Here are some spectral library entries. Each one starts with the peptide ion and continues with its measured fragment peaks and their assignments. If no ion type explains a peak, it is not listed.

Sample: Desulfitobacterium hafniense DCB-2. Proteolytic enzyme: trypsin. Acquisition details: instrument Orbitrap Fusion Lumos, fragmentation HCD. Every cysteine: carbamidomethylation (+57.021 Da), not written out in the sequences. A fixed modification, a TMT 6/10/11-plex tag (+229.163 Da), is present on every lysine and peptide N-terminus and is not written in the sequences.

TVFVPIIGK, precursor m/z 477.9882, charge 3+
120.082: 71 <F immonium>; 183.151: 304 <internal-PI-CO>; 211.146: 114 <internal-PI>; 230.173: 145 <tag ion>; 303.226: 28 <a1+>; 331.221: 142 <b1+>; 376.280: 112 <y1+>; 402.296: 72 <a2+>
412.281: 31 <b2-H2O+>; 430.291: 437 <b2+>; 433.302: 792 <y2+>; 546.387: 731 <y3+>; 549.366: 153 <a3+>; 577.361: 1000 <b3+>; 648.435: 126 <a4+>; 659.472: 128 <y4+>
676.430: 808 <b4+>; 756.525: 105 <y5+>; 773.484: 29 <b5+>; 858.573: 18 <a6+>; 886.568: 52 <b6+>
Conf.: 99%

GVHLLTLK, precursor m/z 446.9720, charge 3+
110.073: 406 <H immonium>; 187.146: 61 <internal-LT-CO>; 197.131: 16 <internal-LT-H2O>; 199.183: 48 <internal-LL-CO>; 215.142: 20 <internal-LT>; 227.178: 17 <internal-LL>; 230.173: 208 <tag ion>; 259.200: 19 <a1+>
262.167: 716 <b3++>; 287.195: 149 <b1+>; 318.709: 101 <b4++>; 358.270: 313 <a2+>; 359.254: 11 <y1-NH3+>; 376.281: 479 <y1+>; 386.265: 1000 <b2+>; 416.771: 41 <b6-H2O++>
489.366: 293 <y2+>; 495.331: 248 <a3+>; 523.326: 976 <b3+>; 572.405: 23 <y3-H2O+>; 590.415: 433 <y3+>; 608.417: 28 <a4+>; 636.412: 64 <b4+>; 685.490: 25 <y4-H2O+>
703.501: 167 <y4+>; 816.586: 15 <y5+>
Conf.: 99%

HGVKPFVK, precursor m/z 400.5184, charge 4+
120.082: 30 <F immonium>; 184.120: 195 <b1++>; 212.631: 68 <b2++>; 230.173: 1000 <tag ion>; 294.200: 40 <b4+++>; 339.238: 42 <a1+>; 367.233: 108 <b1+>; 376.280: 373 <y1+>
424.255: 292 <b2+>; 440.797: 299 <b4++>; 475.350: 301 <y2+>; 495.330: 46 <a3+>; 514.361: 29 <internal-GVK>; 523.325: 73 <b3+>; 538.872: 31 <y5++>; 622.419: 192 <y3+>
719.473: 98 <y4+>
Conf.: 99%

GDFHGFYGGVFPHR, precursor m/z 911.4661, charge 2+
110.072: 273 <H immonium>; 158.094: 129 <y1-NH3+>; 175.121: 813 <y1+>; 207.126: 136 <internal-PH-CO>; 230.172: 227 <tag ion>; 235.121: 452 <internal-PH>; 295.155: 191 <y2-NH3+>; 392.208: 386 <y3-NH3+>
402.224: 1000 <b2+>; 409.235: 278 <y3+>; 521.297: 151 <a3+>; 549.293: 257 <b3+>; 658.360: 240 <a4+>; 686.355: 268 <b4+>; 743.377: 137 <b5+>; 862.453: 165 <a6+>
863.453: 174 <a6+ M+1>; 890.445: 170 <b6+>; 1136.571: 283 <y10+>; 1167.557: 153 <b9+>
Conf.: 99%